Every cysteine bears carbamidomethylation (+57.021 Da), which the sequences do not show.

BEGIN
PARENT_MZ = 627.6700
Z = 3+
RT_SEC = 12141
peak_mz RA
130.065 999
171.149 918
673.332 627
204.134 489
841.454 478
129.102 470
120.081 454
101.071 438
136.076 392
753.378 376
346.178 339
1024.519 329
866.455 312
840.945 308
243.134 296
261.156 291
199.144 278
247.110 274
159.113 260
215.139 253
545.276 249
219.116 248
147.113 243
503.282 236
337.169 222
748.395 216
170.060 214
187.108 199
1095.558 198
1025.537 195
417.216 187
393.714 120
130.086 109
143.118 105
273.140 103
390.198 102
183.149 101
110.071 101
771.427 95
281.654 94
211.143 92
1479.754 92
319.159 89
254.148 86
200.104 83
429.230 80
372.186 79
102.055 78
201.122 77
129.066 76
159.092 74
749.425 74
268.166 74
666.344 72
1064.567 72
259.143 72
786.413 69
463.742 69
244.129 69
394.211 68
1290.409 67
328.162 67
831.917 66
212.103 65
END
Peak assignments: 101.071 -> imm Q | 102.055 -> imm E | 129.102 -> y(1)-H2O+ | 130.086 -> y(1)-NH3+ | 136.076 -> imm Y | 147.113 -> y(1)+ | 219.116 -> a(2)+ | 244.129 -> y(2)-NH3+ | 247.110 -> b(2)+ | 261.156 -> y(2)+ | 328.162 -> int AQQ | 346.178 -> b(3)+ | 372.186 -> y(3)-H2O+ | 390.198 -> y(3)+ | 417.216 -> b(4)+ | 503.282 -> y(4)+ | 545.276 -> b(5)+ | 666.344 -> y(5)+ | 673.332 -> b(6)+ | 753.378 -> y(6)+ | 786.413 -> b(7)+ | 866.455 -> y(7)+ | 1024.519 -> y(9)+ | 1095.558 -> y(10)+
Sequences that fit:
1. M(ox)VVAQQLASALSYLENK (99%)
Elemental formula: C82H137N21O27S
Calculated monoisotopic mass: 1879.9713 Da
Error: +8.9 ppm
Share of listed intensity explained: 43%
Bonds covered: 14 of 16
Species: Homo sapiens
Order not shown by the fragments: M1-V2, S9-A10

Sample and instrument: Sample from Homo sapiens. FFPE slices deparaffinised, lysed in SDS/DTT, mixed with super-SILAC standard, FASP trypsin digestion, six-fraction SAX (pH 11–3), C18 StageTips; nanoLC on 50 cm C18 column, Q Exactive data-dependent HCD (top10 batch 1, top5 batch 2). Enzymatic digestion was performed using trypsin. Fragmentation mode: HCD.